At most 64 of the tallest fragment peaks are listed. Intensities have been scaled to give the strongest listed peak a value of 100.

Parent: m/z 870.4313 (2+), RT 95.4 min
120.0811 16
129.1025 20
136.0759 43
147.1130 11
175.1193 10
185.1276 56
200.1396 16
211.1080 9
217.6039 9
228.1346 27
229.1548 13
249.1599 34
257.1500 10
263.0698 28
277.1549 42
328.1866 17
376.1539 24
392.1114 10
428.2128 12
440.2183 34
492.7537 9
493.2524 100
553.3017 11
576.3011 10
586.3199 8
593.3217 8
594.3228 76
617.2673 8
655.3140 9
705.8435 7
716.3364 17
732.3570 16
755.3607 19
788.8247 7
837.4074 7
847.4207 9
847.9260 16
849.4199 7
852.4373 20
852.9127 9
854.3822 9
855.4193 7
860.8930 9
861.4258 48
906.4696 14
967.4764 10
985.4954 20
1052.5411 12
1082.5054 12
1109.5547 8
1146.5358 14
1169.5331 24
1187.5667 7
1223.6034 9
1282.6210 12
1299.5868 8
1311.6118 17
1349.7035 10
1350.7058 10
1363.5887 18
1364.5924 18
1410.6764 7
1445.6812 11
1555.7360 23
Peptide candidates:
- YLYLSDLYDR(+10)NER(+10), probability 0.99
Precursor mass error: +2.9 ppm
Matched intensity: 51%
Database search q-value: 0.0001
Source protein: Malic enzyme (Men-b, E1JIZ4)
Protein positions: 110-122
Species: Drosophila melanogaster
Peak labels: imm Y = 136.0759; y1 = 185.1276; a2 = 249.1599; b2 = 277.1549; y3 = 428.2128; b3 = 440.2183; y7²⁺ = 493.2524; b4 = 553.3017; y4 = 594.3228; y11²⁺ = 732.3570; b6 = 755.3607; parent-H2O²⁺ = 861.4258; y7 = 985.4954; y8-H2O = 1082.5054; b9 = 1146.5358; y9 = 1187.5667; y10-H2O = 1282.6210; y11-H2O = 1445.6812; b12 = 1555.7360

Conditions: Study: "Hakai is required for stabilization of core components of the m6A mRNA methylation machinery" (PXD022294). Source species: Drosophila melanogaster. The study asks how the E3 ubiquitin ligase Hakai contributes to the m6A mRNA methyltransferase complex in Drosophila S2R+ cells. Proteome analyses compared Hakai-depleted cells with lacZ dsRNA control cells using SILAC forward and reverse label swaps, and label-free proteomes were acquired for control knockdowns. Recorded for this sample: strain: S2R+; material: cells; silac mix: Hakai knockdown (heavy) vs lacZ control knockdown (light), forward. Digestion: trypsin. MS/MS on Q Exactive Plus, fragmentation by HCD.